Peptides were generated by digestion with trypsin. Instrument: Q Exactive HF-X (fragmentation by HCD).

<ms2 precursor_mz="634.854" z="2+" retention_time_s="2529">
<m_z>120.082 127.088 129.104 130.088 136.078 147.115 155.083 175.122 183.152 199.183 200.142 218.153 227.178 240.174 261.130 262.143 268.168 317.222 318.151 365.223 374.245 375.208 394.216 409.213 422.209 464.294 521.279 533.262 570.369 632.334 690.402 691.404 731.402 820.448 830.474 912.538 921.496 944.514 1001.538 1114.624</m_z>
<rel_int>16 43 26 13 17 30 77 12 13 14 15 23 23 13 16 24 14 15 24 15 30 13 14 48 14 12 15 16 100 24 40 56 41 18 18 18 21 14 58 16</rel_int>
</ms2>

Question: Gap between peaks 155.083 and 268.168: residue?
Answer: Taking the difference yields 113.085, in agreement with leucine or isoleucine (L/I), residue mass 113.084.

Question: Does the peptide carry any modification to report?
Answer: None to report.

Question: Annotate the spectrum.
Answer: 147.115 y1, 218.153 y2, 533.262 y5, 632.334 y6, 731.402 y7, 830.474 y8, 944.514 y9, 1001.538 y10, 1114.624 y11, 155.083 b2, 268.168 b3, 129.104 y1-H2O, 130.088 y1-NH3, 200.142 y2-H2O, 422.209 b5-NH3, 521.279 b6-NH3, 127.088 a2, 240.174 a3

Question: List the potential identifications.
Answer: GPIGNVVVEADAK (secure)

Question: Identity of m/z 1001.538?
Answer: Identity of m/z 1001.538: y10 - the last 10 residues (GNVVVEADAK), charge 1+.